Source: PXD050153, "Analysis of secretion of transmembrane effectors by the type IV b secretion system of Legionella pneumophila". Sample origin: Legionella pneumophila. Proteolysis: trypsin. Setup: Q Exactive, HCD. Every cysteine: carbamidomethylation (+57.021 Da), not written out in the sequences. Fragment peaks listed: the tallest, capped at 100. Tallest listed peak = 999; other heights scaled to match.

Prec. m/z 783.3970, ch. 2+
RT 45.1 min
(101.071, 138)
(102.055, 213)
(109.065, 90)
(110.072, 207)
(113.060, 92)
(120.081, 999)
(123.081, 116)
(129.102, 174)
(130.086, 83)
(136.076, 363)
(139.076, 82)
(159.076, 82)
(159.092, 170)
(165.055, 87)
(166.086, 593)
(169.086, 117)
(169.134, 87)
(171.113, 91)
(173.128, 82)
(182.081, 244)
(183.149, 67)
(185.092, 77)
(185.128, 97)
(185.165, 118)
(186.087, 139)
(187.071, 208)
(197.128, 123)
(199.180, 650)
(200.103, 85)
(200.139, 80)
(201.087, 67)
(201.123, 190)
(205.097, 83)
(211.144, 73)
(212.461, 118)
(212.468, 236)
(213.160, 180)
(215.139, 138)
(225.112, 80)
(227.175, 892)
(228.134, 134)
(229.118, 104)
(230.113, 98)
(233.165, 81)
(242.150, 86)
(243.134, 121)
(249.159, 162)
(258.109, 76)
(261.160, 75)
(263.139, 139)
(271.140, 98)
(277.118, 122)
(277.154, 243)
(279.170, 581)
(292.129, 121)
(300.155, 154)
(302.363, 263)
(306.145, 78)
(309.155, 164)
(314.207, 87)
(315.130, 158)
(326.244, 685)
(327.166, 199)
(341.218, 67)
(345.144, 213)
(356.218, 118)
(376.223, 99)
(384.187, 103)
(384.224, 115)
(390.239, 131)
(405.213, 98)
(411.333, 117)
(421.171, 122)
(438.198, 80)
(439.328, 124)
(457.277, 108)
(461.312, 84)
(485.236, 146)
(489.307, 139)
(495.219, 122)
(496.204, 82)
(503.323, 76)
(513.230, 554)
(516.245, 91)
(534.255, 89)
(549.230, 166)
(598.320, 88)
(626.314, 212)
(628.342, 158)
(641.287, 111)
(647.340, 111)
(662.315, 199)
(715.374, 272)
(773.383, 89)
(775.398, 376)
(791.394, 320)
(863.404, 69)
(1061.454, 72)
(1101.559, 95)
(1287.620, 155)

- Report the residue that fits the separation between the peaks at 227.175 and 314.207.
  The step is 87.032; serine (S) has residue mass 87.032 and matches it.

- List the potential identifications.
  1) LISGFEQPTQGEIF (secure)

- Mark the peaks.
  166.086 -> y(1) +F; 279.170 -> y(2) +I; 791.394 -> y(7); 227.175 -> b(2) +LI; 314.207 -> b(3) +S; 647.340 -> b(6) +GFE; 775.398 -> b(7) +Q; 1101.559 -> b(10) +PTQ; 1287.620 -> b(12) +GE; 261.160 -> y(2)-H2O; 773.383 -> y(7)-H2O; 199.180 -> a(2); 292.129 -> internal SGF; 300.155 -> internal GEI; 309.155 -> internal QPT-H2O; 315.130 -> internal QGE; 327.166 -> internal QPT; 384.187 -> internal PTQG; 405.213 -> internal ISGF; 421.171 -> internal SGFE; 513.230 -> internal PTQGE; 626.314 -> internal PTQGEI; 101.071 -> Imm-Q; 102.055 -> Imm-E; 120.081 -> Imm-F

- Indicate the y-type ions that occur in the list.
  y1, y2 and y7.

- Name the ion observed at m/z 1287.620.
  The ion b(12) gives the peak at m/z 1287.620; it corresponds to the first 12 residues (LISGFEQPTQGE), charge 1+.

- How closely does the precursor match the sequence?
  The calculated m/z comes out at 783.3959, for an error of +1.4 ppm.